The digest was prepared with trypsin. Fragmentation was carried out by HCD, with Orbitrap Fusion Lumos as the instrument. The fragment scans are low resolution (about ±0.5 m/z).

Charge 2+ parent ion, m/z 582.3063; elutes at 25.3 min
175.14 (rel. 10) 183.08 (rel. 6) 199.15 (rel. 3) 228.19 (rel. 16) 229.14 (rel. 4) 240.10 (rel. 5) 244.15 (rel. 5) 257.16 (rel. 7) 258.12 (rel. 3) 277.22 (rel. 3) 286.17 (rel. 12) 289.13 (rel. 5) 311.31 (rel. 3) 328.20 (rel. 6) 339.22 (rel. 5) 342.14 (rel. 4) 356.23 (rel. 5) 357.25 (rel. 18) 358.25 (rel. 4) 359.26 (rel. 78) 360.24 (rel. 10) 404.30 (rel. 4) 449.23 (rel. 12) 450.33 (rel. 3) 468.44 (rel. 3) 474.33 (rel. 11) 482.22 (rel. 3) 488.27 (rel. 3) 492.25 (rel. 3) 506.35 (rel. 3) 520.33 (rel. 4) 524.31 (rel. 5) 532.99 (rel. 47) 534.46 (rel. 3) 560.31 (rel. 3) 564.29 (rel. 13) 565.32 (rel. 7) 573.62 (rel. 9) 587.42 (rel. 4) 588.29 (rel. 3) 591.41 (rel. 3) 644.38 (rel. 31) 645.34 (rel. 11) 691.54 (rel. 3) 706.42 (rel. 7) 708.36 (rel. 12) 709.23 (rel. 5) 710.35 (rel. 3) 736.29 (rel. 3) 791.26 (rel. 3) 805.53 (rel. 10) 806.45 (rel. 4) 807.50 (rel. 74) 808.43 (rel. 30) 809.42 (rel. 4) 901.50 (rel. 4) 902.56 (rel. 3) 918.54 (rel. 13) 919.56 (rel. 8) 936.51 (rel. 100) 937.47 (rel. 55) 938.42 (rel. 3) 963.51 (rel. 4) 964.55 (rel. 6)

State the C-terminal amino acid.
The residue is arginine (R).

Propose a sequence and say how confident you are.
VKEYGIDPSR
Estimated probability: 99%
Alternative assignments: none

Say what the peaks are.
y8 936.51; y3 359.26; y7 807.50; y8 isotope 937.47; y9^2 532.99; y6 644.38; y7 isotope 808.43; b3 357.25; b2 228.19; y8-H2O 918.54; y6 isotope 645.34; y4 474.33; y1 175.14; y3 isotope 360.24; b7 805.53; prec-H2O^2 573.62; y2-H2O 244.15; b3-H2O 339.22; b3 isotope 358.25; b7 isotope 806.45; y7^2 404.30; b4 520.33; y5 587.42; a4 492.25; b8 902.56; b5-NH3 560.31

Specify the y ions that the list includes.
y1, y3, y4, y5, y6, y7, y8 and y9.